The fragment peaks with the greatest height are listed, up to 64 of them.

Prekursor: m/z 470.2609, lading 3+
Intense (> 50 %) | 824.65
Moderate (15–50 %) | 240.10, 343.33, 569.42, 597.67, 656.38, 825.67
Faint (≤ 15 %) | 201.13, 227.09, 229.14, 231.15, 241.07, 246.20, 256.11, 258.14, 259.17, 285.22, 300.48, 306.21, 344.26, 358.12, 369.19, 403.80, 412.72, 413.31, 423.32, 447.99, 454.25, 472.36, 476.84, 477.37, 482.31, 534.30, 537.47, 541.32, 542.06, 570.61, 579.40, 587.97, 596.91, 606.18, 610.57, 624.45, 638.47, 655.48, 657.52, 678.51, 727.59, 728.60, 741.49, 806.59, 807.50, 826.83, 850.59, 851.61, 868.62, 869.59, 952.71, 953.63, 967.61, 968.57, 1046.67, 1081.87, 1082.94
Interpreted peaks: 824.65 (y8) | 825.67 (y8 iso1) | 343.33 (y3) | 656.38 (y6) | 569.42 (y5) | 596.91 (y11-H2O 2+) | 606.18 (y11 2+) | 655.48 (y12 2+) | 727.59 (y7) | 476.84 (y9 2+) | 570.61 (y5 iso1) | 657.52 (y6 iso1) | 952.71 (y9) | 1081.87 (y10) | 1082.94 (y10 iso1) | 728.60 (y7 iso1) | 246.20 (y2) | 472.36 (y4)
Leading candidate: VVEEKPASPEPVK (very high, 99%)
Modifications: none
Molecular formula: C63H105N15O21
Precursor mass error: -0.1 ppm
Bond coverage: 11 of 12
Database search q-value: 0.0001
Neutral mass: 1407.761 Da

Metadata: The sample analysed here came from Arabidopsis thaliana. The protein sample was treated with trypsin for digestion. Acquisition details: instrument Orbitrap Fusion, fragmentation HCD. Expect fragment mass errors of up to 0.5 m/z.